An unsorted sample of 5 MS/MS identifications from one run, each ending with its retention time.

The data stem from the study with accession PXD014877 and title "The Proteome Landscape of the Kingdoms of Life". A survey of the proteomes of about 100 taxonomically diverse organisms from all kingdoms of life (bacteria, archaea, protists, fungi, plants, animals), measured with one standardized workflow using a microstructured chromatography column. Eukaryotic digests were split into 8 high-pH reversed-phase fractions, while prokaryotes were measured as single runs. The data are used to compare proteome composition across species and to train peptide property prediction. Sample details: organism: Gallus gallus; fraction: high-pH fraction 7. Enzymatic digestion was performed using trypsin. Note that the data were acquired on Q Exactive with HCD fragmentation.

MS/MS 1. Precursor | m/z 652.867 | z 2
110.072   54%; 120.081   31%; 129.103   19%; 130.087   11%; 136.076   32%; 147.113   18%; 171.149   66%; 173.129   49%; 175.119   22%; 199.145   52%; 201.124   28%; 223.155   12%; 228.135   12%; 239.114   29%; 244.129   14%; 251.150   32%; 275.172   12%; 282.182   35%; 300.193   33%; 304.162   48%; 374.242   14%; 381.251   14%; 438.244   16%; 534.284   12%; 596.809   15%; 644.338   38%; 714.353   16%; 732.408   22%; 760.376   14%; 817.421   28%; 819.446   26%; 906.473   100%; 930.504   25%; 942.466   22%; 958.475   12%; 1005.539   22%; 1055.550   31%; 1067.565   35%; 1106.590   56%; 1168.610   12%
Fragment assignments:
* 147.113 = y1 +K
* 275.172 = y2 +Q
* 374.242 = y3 +V
* 732.408 = y7
* 819.446 = y8 +S
* 906.473 = y9 +S
* 1005.539 = y10 +V
* 1106.590 = y11 +T
* 199.145 = b2 +VV
* 300.193 = b3 +T
* 129.103 = y1-H2O
* 130.087 = y1-NH3
* 282.182 = b3-H2O
* 381.251 = b4-H2O
* 171.149 = a2
* 173.129 = int(VT-CO)
* 201.124 = int(VT)
* 228.135 = int(VQ)
Hits: {"VVTVSSGGMLVQK": "99%"}
Probably co-isolated: HTHLWLVDER [z=2] - y1 175.119, b2 239.114, y2 304.162, y6 817.421, y7 930.504, y8 1067.565, y9 1168.610
Elution time: 88.7 minutes

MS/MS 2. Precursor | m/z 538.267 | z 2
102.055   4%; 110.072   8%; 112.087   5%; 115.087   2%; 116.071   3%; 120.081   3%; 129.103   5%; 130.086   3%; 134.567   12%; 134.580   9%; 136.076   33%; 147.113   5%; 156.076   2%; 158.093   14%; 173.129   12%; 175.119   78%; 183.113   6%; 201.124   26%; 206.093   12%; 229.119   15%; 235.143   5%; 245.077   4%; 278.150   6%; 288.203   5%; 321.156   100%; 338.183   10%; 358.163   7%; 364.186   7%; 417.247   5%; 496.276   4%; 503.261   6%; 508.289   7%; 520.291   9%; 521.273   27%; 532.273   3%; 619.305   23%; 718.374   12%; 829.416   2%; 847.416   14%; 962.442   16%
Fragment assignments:
* 175.119 = y1 +R
* 288.203 = y2 +L
* 417.247 = y3 +E
* 532.273 = y4 +D
* 619.305 = y5 +S
* 718.374 = y6 +V
* 847.416 = y7 +E
* 962.442 = y8 +D
* 229.119 = b2 +LD
* 358.163 = b3 +E
* 158.093 = y1-NH3
* 201.124 = a2
* 245.077 = int(DE)
* 102.055 = imm(E)
* 112.087 = imm(R-NH3)
Hits: {"LDEVSDELR": "99%"}
Elution time: 69.8 minutes

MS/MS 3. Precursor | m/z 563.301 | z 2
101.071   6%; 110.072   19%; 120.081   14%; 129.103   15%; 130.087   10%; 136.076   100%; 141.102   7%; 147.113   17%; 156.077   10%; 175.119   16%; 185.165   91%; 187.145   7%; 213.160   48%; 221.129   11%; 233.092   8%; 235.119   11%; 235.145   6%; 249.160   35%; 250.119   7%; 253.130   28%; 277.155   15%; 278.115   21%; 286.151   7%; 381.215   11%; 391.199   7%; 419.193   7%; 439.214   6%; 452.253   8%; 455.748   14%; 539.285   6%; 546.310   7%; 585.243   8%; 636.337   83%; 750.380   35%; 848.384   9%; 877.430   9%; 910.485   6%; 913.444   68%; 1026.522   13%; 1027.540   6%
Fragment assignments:
* 147.113 = y1 +K
* 381.215 = y3 +YA
* 452.253 = y4 +A
* 539.285 = y5 +S
* 636.337 = y6 +P
* 750.380 = y7 +N
* 913.444 = y8 +Y
* 1026.522 = y9 +L
* 213.160 = b2 +VL
* 129.103 = y1-H2O
* 130.087 = y1-NH3
* 185.165 = a2
* 249.160 = int(LY-CO)
* 250.119 = int(YN-CO)
* 277.155 = int(LY)
* 278.115 = int(YN)
* 391.199 = int(LYN)
* 419.193 = int(PSAY)
* 136.076 = imm(Y)
Hits: {"VLYNPSAYAK": "99%"}
Elution time: 77.4 minutes

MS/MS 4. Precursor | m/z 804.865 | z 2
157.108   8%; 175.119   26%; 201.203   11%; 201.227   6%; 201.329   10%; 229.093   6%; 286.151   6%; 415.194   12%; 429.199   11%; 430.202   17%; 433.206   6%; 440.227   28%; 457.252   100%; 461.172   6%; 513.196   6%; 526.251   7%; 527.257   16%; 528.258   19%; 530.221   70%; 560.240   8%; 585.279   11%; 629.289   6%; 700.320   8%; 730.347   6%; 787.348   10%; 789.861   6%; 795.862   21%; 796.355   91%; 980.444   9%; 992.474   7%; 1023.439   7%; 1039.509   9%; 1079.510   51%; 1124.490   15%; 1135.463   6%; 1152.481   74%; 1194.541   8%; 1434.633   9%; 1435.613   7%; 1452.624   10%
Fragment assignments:
* 175.119 = y1 +R
* 457.252 = y4 +PGQ
* 730.347 = y7 +GSE
* 980.444 = y9 +SY
* 1079.510 = y10 +V
* 1194.541 = y11 +D
* 1452.624 = y13 +EE
* 286.151 = b2 +RE
* 415.194 = b3 +E
* 530.221 = b4 +D
* 629.289 = b5 +V
* 1023.439 = b9
* 1152.481 = b10 +E
* 157.108 = y1-H2O
* 440.227 = y4-NH3
* 513.196 = b4-NH3
* 1135.463 = b10-NH3
* 1124.490 = a10
* 795.862 = parent-H2O^2+
* 796.355 = parent-NH3^2+
Hits: {"REEDVSYGSEPGQR": "99%"}
Elution time: 37.0 minutes

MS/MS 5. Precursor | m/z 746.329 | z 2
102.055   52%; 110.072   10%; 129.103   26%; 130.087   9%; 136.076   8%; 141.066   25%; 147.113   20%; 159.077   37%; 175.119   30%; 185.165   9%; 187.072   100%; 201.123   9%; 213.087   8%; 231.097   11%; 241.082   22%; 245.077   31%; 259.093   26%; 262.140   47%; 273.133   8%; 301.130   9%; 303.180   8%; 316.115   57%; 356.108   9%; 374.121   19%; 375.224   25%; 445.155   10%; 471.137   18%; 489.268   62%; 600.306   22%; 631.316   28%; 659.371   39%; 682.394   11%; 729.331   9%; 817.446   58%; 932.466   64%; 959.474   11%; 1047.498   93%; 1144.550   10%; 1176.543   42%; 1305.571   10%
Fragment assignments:
* 147.113 = y1 +K
* 262.140 = y2 +D
* 375.224 = y3 +L
* 489.268 = y4 +N
* 659.371 = y6 +GI
* 817.446 = y8 +AS
* 932.466 = y9 +D
* 1047.498 = y10 +D
* 1176.543 = y11 +E
* 1305.571 = y12 +E
* 187.072 = b2 +AD
* 316.115 = b3 +E
* 445.155 = b4 +E
* 129.103 = y1-H2O
* 130.087 = y1-NH3
* 159.077 = a2
* 231.097 = int(EE-CO)
* 241.082 = int(EE-H2O)
* 245.077 = int(DE)
* 259.093 = int(EE)
* 356.108 = int(DEE-H2O)
* 374.121 = int(DEE)
* 102.055 = imm(E)
Hits: {"ADEEDDASGINLDK": "99%"}
Elution time: 64.5 minutes